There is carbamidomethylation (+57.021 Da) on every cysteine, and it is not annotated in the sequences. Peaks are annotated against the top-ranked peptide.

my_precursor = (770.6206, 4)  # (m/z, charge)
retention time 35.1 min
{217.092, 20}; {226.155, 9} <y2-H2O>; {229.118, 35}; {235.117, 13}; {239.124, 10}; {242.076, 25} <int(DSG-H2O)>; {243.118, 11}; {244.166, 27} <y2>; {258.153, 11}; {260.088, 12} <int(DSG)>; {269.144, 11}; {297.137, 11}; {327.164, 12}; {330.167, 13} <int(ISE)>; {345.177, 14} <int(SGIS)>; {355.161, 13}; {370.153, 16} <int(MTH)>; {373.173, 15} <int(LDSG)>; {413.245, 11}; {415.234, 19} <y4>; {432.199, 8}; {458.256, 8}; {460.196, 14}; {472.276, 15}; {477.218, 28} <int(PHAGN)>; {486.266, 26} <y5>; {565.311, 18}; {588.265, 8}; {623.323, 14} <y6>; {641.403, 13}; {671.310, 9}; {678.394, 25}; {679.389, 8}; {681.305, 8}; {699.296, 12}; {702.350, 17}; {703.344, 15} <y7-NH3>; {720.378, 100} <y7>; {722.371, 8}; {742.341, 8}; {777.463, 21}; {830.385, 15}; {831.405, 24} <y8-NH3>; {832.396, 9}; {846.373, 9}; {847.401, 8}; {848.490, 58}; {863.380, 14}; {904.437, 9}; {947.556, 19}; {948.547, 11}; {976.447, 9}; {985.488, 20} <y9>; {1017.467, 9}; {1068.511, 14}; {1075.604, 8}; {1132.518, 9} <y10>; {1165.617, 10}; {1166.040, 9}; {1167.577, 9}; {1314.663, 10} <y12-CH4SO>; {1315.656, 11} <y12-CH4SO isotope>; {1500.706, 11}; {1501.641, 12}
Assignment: TVLDSGISELMTHMWFVM[Oxidation]HQPHAGNPK (0.70) or TVLDSGISELMTHM[Oxidation]WFVMHQPHAGNPK (0.10) or TVLDSGISELM[Oxidation]THMWFVMHQPHAGNPK (0.10)
The peaks do not settle the modification site.
Protein match: Alpha-crystallin A chain (Cryaa, P24622) | Protein positions: 55-81 | Organism: Mus musculus | Measured neutral mass: 3078.453 Da
Apparently also in the isolation window: QGQYSPMAIEEQVAVIYAGVR [z=3] - 565.31 y5; 678.39 y6; 777.46 y7; 976.45 b9

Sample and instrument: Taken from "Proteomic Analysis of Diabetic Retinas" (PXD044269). Origin (species): Mus musculus. The sample: strain: C57BL/6J; material: retina; extract: global proteome (no glycan enrichment). Digested with trypsin. Acquired on LTQ Orbitrap Velos.